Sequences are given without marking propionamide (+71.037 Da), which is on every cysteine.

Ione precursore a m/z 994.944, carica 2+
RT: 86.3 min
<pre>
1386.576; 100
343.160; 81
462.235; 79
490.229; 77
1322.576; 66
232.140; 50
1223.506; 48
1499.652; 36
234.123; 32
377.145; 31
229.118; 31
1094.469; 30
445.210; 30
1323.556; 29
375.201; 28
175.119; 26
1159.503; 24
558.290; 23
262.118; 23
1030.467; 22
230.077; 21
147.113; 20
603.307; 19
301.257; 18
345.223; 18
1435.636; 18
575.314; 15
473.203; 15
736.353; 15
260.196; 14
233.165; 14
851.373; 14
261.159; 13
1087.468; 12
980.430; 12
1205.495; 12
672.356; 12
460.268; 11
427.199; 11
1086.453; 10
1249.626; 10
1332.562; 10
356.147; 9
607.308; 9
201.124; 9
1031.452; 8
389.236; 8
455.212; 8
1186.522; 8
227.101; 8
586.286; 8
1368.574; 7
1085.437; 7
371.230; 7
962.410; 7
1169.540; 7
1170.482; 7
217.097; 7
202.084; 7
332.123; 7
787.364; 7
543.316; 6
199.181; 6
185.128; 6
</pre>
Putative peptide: LDNFIYENEDEM[Oxidation]AELK
Probability correct: 0.99
Other candidates: none
Modified residues: oxidation on M12
Monoisotopic mass: 1987.8721 Da
Explained intensity: 73%
Precursor neutral mass: 1987.873 Da
Order taken from the database: L1-D2
Assigned peaks:
1386.576 y(11)
343.160 b(3)
462.235 a(4)
490.229 b(4)
1322.576 y(11)-CH4SO
1223.506 y(10)
1499.652 y(12)
234.123 int NF-CO
377.145 int DNF
229.118 b(2)
1094.469 y(9)
375.201 int NFI
1159.503 y(10)-CH4SO
262.118 int NF
1030.467 y(9)-CH4SO
230.077 int DN
147.113 y(1)
603.307 b(5)
575.314 a(5)
473.203 b(4)-NH3
736.353 y(6)
260.196 y(2)
233.165 int FI-CO
851.373 y(7)
261.159 int FI
980.430 y(8)
1205.495 y(10)-H2O
672.356 y(6)-CH4SO
460.268 y(4)
607.308 y(5)
201.124 a(2)
389.236 y(3)
586.286 b(5)-NH3
1368.574 y(11)-H2O
371.230 y(3)-H2O
962.410 y(8)-H2O
202.084 int DN-CO
543.316 y(5)-CH4SO

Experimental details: Peptides were generated by digestion with trypsin. Fragmentation: HCD.